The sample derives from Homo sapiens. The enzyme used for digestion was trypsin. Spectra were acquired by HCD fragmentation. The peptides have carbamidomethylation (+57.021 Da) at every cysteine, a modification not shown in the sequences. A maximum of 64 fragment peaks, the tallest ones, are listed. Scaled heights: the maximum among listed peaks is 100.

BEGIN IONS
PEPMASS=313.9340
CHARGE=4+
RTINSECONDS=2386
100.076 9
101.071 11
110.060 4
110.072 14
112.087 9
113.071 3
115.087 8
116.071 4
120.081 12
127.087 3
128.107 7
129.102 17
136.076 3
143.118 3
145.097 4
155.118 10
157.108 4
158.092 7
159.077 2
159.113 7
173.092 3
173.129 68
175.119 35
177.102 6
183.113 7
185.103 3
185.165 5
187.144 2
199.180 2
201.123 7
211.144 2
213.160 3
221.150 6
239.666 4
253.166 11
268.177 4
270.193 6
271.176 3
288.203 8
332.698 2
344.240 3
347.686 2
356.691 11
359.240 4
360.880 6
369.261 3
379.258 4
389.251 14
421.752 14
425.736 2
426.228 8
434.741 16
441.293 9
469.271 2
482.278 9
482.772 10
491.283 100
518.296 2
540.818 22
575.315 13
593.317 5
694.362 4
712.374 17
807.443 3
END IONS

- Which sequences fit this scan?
  ATVIRHGETLR
Conf.: 0.99
Also possible: n/a

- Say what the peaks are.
  110.072: immonium H, 112.087: immonium R-17, 145.097: a2, 157.108: y1-18, 158.092: y1-17, 173.092: b2, 173.129: internal TV-28, 175.119: y1, 183.113: internal TV-18, 185.165: internal VI-28, 201.123: internal TV, 213.160: internal VI, 270.193: y2-18, 271.176: b5^2+, 288.203: y2, 347.686: y6-18^2+, 356.691: y6^2+, 360.880: y9^3+, 369.261: internal VIR, 389.251: y3, 425.736: y7-18^2+, 426.228: y7-17^2+, 434.741: y7^2+, 482.278: y8-18^2+, 482.772: y8-17^2+, 491.283: y8^2+, 518.296: y4, 540.818: y9^2+, 575.315: y5, 694.362: y6-18, 712.374: y6

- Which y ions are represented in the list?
  y1, y2, y3, y4, y5, y6, y7, y8 and y9.

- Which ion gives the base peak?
  At m/z 491.283: y8^2+, corresponding to the last 8 residues (IRHGETLR), charge 2+.